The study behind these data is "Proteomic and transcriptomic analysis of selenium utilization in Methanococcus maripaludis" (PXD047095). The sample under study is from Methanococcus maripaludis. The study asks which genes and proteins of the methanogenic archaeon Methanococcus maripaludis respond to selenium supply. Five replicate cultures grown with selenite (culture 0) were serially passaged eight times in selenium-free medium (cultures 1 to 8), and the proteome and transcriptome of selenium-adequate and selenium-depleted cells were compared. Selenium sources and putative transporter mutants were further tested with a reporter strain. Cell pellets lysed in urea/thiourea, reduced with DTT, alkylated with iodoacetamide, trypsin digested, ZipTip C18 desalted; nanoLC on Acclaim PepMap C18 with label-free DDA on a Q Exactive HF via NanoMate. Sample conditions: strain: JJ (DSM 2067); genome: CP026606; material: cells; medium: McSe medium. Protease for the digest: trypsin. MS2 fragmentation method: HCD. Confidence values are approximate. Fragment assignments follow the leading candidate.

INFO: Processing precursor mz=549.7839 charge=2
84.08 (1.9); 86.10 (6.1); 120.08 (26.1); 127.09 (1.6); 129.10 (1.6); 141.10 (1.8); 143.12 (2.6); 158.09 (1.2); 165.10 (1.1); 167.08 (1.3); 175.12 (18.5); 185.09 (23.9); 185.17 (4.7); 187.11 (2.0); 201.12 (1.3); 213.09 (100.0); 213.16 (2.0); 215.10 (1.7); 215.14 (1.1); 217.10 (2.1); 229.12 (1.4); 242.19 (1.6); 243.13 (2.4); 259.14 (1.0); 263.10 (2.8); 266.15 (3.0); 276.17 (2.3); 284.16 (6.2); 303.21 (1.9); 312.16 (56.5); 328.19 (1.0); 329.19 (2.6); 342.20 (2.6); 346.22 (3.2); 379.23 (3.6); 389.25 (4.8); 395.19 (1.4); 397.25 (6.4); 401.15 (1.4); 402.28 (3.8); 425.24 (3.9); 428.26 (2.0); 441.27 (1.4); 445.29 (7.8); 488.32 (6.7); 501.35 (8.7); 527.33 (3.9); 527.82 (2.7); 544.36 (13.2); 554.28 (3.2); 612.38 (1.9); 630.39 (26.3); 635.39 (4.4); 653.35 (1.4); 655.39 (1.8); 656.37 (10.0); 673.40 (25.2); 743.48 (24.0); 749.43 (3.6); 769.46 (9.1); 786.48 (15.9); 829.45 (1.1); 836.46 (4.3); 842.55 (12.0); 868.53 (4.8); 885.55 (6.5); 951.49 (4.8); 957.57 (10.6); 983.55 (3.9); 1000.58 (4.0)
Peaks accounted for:
175.12: y1 +R
276.17: y2 +T
389.25: y3 +I
488.32: y4 +V
635.39: y5 +F
749.43: y6 +N
836.46: y7 +S
951.49: y8 +N[Deamidated]
263.10: b2 +FN[Deamidated]
158.09: y1-NH3
259.14: y2-NH3
86.10: imm L/I
120.08: imm F
Shortlist:
1. FN[Deamidated]SNFVITR	0.99
Modifications: deamidation on N2 | Elemental formula: C50H75N13O15 | Intensity explained: 16% | Cleavages seen: 8 of 8 | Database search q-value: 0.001 | Measured neutral mass: 1097.553 Da | Order not shown by the fragments: none